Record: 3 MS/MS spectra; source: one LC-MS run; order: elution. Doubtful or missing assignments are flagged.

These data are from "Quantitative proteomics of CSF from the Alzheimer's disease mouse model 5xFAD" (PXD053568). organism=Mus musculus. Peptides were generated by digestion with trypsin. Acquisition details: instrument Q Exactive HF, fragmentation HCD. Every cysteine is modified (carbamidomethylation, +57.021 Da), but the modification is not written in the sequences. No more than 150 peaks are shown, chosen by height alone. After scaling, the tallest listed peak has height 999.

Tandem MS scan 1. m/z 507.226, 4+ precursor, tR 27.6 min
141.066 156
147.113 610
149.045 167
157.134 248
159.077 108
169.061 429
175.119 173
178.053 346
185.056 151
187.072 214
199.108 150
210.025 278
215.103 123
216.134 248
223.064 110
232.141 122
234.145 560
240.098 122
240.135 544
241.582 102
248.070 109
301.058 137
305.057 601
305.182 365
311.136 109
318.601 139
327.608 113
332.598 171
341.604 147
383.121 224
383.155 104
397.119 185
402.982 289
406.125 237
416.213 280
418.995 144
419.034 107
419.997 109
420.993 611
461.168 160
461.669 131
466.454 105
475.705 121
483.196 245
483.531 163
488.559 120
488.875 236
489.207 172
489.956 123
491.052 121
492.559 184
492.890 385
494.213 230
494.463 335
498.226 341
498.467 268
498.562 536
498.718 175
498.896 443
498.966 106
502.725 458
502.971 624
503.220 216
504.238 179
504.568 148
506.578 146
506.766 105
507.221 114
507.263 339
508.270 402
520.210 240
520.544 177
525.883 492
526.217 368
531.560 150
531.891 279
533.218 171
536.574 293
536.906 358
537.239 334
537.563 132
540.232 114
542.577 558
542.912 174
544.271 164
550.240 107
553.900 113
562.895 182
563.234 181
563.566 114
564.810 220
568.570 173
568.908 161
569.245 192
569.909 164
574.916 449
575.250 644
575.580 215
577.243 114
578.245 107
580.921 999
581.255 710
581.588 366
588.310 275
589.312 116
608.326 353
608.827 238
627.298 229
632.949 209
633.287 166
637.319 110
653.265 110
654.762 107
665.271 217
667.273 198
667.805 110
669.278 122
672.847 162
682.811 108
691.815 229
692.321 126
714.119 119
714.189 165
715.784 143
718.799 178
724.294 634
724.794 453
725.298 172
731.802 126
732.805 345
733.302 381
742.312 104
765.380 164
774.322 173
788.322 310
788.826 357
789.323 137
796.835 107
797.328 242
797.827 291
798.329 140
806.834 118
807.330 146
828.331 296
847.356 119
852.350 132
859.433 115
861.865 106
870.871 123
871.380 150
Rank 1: no peptide assigned
Measured neutral mass: 2024.875 Da

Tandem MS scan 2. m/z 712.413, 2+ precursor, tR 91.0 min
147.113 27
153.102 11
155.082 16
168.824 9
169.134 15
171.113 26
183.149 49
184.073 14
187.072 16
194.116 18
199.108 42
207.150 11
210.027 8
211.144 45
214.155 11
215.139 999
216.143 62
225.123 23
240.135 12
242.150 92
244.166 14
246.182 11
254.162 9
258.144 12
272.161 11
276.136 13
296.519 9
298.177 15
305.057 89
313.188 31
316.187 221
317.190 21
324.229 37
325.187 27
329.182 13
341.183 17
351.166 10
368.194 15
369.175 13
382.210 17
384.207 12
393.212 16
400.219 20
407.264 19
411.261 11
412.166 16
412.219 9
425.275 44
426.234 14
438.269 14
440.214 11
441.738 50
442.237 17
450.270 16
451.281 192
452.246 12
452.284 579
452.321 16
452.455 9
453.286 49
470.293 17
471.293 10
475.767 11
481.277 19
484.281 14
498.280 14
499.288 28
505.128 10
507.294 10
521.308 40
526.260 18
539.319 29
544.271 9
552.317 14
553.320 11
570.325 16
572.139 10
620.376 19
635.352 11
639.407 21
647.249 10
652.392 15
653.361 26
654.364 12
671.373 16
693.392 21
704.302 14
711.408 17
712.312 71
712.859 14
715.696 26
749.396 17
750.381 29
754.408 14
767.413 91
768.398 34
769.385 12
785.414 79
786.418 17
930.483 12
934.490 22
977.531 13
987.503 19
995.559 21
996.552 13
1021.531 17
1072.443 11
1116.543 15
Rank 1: IQASVATNPIITPV - 0.99
Bond coverage: 10 of 13
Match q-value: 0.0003
Protein: Apolipoprotein E (Apoe, P08226)
Measured neutral mass: 1422.811 Da
Peak labels: 215.139 -> y2, 316.187 -> y3, 639.407 -> y6, 242.150 -> b2, 313.188 -> b3, 400.219 -> b4, 499.288 -> b5, 570.325 -> b6, 671.373 -> b7, 785.414 -> b8, 995.559 -> b10, 298.177 -> y3-H2O, 411.261 -> y4-H2O, 225.123 -> b2-NH3, 382.210 -> b4-H2O, 481.277 -> b5-H2O, 552.317 -> b6-H2O, 653.361 -> b7-H2O, 214.155 -> a2, 471.293 -> a5, 171.113 -> internal-VA, 183.149 -> internal-PI-CO, 199.108 -> internal-TP, 211.144 -> internal-PI, 240.135 -> internal-ASV-H2O, 258.144 -> internal-ASV, 272.161 -> internal-VAT, 324.229 -> internal-PII, 325.187 -> internal-NPI, 329.182 -> internal-ASVA, 425.275 -> internal-PIIT, 426.234 -> internal-TNPI, 438.269 -> internal-NPII, 216.143 -> y2 13C, 317.190 -> y3 13C, 654.364 -> b7-H2O 13C, 786.418 -> b8 13C

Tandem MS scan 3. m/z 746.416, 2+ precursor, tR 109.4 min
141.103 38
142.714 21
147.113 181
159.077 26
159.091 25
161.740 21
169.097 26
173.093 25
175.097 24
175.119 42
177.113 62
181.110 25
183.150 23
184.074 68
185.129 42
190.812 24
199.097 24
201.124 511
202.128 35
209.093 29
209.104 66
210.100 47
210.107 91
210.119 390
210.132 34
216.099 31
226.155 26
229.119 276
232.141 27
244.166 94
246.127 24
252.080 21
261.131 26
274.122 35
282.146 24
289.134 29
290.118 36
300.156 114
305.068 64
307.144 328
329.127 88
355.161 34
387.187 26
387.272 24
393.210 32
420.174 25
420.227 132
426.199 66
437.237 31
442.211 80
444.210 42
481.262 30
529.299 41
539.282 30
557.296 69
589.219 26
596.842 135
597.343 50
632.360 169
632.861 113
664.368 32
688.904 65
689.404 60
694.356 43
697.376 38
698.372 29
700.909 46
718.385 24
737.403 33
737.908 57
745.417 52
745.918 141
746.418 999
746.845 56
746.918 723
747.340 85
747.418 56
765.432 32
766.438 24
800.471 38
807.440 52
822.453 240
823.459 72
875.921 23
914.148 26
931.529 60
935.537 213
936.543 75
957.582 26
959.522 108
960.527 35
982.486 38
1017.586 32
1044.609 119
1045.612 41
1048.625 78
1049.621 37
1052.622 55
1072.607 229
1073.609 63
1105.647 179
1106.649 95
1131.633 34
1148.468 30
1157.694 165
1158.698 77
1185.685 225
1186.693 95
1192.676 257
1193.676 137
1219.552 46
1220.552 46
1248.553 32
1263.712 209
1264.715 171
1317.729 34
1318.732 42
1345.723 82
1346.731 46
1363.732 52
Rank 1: no confident match
Measured neutral mass: 1490.817 Da